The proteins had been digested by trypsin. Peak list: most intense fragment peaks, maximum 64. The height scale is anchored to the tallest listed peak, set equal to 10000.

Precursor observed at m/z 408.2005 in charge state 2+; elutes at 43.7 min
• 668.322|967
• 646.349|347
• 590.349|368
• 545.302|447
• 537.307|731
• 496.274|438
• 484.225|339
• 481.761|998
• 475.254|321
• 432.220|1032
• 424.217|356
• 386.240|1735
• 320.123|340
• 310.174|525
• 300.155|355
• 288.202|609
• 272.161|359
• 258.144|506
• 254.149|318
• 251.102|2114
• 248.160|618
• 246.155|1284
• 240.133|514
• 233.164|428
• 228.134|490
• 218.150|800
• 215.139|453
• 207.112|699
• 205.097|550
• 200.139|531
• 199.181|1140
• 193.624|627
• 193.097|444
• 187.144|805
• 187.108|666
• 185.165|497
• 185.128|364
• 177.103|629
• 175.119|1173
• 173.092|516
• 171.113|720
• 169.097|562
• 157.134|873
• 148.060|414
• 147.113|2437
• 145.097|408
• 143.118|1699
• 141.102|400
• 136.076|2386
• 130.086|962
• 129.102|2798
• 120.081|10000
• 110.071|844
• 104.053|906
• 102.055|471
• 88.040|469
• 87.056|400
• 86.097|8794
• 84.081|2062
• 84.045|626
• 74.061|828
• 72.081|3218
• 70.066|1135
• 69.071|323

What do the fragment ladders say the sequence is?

Precursor neutral mass is 814.386 Da (m/z 408.2005, charge state 2+).

y series read C-terminus first; origin at water plus a proton (19.018):
y1 147.113: +128.095 = K
y2 248.160: +101.047 = T
y4 496.274: +248.114 = possibly F + T (order not shown)
y6 668.322: +172.048 = possibly D + G (order not shown)
Going from the last y ion to the whole peptide (MH+): 147.07 = F

b series | from N-terminus | start H+ (1.007):
b2 205.097: +204.090 = possibly F + G (order not shown)
b3 320.123: +115.026 = D

Joining the ladders at b 205.097 and y 668.322: 57.02 = G

Result: FGD[248.114 Da]TK, incomplete where a mass is shown.

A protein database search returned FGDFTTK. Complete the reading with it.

The gap of 248.114 is FT, calculated 248.116.
The peptide's calculated mass is 814.386 Da.

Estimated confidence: probable, 95%
Assigned peaks:
147.113: y1
248.160: y2
496.274: y4
668.322: y6
205.097: b2
320.123: b3
129.102: y1-H2O
130.086: y1-NH3
177.103: a2
74.061: immonium T
84.081: immonium K-NH3
88.040: immonium D
120.081: immonium F